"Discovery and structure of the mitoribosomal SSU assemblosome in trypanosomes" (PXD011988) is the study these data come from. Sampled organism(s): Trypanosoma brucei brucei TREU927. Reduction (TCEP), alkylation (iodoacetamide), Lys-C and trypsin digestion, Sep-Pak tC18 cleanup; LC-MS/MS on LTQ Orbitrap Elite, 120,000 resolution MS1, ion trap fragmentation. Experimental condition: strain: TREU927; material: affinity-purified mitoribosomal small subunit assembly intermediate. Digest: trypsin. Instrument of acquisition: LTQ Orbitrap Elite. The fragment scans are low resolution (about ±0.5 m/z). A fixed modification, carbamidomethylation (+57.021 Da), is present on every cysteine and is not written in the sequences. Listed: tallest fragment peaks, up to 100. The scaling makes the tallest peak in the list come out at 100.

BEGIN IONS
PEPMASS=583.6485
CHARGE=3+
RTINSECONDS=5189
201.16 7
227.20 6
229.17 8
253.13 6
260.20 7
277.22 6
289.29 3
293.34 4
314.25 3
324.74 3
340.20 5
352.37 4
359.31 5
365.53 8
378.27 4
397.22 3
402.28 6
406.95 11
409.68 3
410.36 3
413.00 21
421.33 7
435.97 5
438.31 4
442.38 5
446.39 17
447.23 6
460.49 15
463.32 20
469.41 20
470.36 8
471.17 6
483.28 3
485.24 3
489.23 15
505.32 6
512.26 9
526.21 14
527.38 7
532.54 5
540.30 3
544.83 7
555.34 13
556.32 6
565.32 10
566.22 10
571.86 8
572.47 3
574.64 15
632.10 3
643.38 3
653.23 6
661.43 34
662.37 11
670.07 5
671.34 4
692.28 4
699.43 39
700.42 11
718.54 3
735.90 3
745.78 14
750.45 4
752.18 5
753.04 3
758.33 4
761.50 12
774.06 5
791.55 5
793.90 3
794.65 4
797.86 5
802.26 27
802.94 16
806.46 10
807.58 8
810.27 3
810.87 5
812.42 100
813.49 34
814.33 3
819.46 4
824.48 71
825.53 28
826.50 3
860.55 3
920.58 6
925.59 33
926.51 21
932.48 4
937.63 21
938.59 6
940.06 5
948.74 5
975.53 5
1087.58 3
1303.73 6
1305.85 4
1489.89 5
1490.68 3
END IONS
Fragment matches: b7 (812.42), y6 (824.48), b6 (699.43), b7 isotope (813.49), y5 (661.43), b8 (925.59), y6 isotope (825.53), b13²⁺ (802.26), y6²⁺ (413.00), y7 (937.63), b8 isotope (926.51), b8²⁺ (463.32), y7²⁺ (469.41), y3 (446.39), y7-H2O²⁺ (460.49), b4 (489.23), y8²⁺ (526.21), b12²⁺ (745.78), y5 isotope (662.37), b7²⁺ (406.95), b6 isotope (700.42), y6-H2O (806.46), b2 (229.17), a2 (201.16), b9²⁺ (544.83), y2 (260.20), b11 (1303.73), y7 isotope (938.59), y7-NH3 (920.58), y3 isotope (447.23), b12 (1489.89)
Best candidate: IDMEPLLLYSQWLK, probability 99%
Modifications: none
Formula: C83H129N17O22S
Share of listed intensity explained: 64%
Bond coverage: 9 of 13
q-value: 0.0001
Source protein: Methyltransferase (Tb11.02.5100, Q384U7)
Location: 201-214
Taxon: Trypanosoma brucei
Residues the ladder does not order: I1-D2, M3-E4, P5-L6, S10-Q11